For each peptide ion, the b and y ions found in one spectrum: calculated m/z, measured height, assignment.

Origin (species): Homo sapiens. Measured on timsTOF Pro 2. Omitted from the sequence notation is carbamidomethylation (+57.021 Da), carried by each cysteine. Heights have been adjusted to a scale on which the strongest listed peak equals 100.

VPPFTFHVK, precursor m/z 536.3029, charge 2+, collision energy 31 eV
383.240	49 [y3+]
441.250	20 [b4+]
530.309	19 [y4+]
631.356	25 [y5+]
778.425	37 [y6+]
875.477	100 [y7+]
972.530	11 [y8+]

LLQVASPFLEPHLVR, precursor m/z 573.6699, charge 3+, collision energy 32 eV
227.175	12 [b2+]
274.187	44 [y2+]
311.195	33 [y5++]
355.234	26 [b3+]
387.271	36 [y3+]
432.259	62 [y7++]
505.793	29 [y8++]
524.330	33 [y4+]
525.340	31 [b5+]
554.319	72 [y9++]
597.835	40 [y10++]
621.383	100 [y5+]
750.426	40 [y6+]
863.510	57 [y7+]
1010.578	58 [y8+]
1107.631	48 [y9+]
1194.663	26 [y10+]
1195.672	13 [b11+]
1265.700	26 [y11+]

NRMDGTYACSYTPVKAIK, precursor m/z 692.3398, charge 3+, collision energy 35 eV
271.151	15 [b2+]
328.229	34 [y6++]
331.234	35 [y3+]
378.753	8 [y7++]
402.192	17 [b3+]
419.679	14 [b7++]
455.198	6 [b8++]
459.329	46 [y4+]
517.219	52 [b4+]
558.397	36 [y5+]
574.240	13 [b5+]
578.729	17 [b10++]
583.816	52 [y10++]
619.334	33 [y11++]
655.450	100 [y6+]
675.288	33 [b6+]
756.498	28 [y7+]
759.311	6 [b13++]
808.845	35 [b14++]
838.351	31 [b7+]
902.934	7 [y16++]
908.411	19 [b16++]
909.388	22 [b8+]
919.561	30 [y8+]
964.953	7 [b17++]
1006.593	20 [y9+]
1069.419	23 [b9+]
1156.451	14 [b10+]
1166.624	29 [y10+]
1237.661	25 [y11+]
1319.514	20 [b11+]
1420.562	14 [b12+]

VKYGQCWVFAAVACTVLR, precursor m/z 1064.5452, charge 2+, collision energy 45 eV
448.255	59 [b4+]
488.319	71 [y4+]
648.350	14 [y5+]
719.387	16 [y6+]
818.455	29 [y7+]
960.530	50 [y9+]
1021.492	43 [b8+]
1107.598	61 [y10+]
1168.561	100 [b9+]
1206.666	41 [y11+]

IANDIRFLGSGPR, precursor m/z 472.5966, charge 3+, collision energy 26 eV
272.172	15 [y2+]
329.193	25 [y3+]
416.225	51 [y4+]
473.247	22 [y5+]
501.796	53 [y9++]
527.282	23 [b5+]
544.298	22 [b10++]
559.309	41 [y10++]
586.331	26 [y6+]
616.331	100 [y11++]
651.849	23 [y12++]
733.399	11 [y7+]
830.452	65 [b7+]

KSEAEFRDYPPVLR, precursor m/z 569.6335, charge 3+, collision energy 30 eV
482.230	37 [b8++]
484.324	62 [y4+]
563.762	68 [b9++]
581.377	66 [y5+]
581.822	31 [y9++]
660.815	85 [b11++]
681.862	66 [y11++]
744.440	44 [y6+]
746.383	100 [y12++]
789.899	94 [y13++]

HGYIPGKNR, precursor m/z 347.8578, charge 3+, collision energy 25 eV
195.088	12 [b2+]
358.151	100 [b3+]
417.257	15 [y3+]
424.243	23 [y7++]
452.754	25 [y8++]
471.235	15 [b4+]
474.278	94 [y4+]
571.331	31 [y5+]

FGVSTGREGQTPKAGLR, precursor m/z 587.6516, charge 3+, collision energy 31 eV
304.166	13 [b3+]
321.208	54 [y6++]
391.198	42 [b4+]
416.262	11 [y4+]
544.357	49 [y5+]
606.844	66 [y11++]
635.355	59 [y12++]
641.409	100 [y6+]
685.879	40 [y13++]
705.368	46 [b7+]
729.395	80 [y14++]
742.457	22 [y7+]
778.929	26 [y15++]
807.440	98 [y16++]
870.516	13 [y8+]
1120.538	11 [b11+]
1457.782	26 [y14+]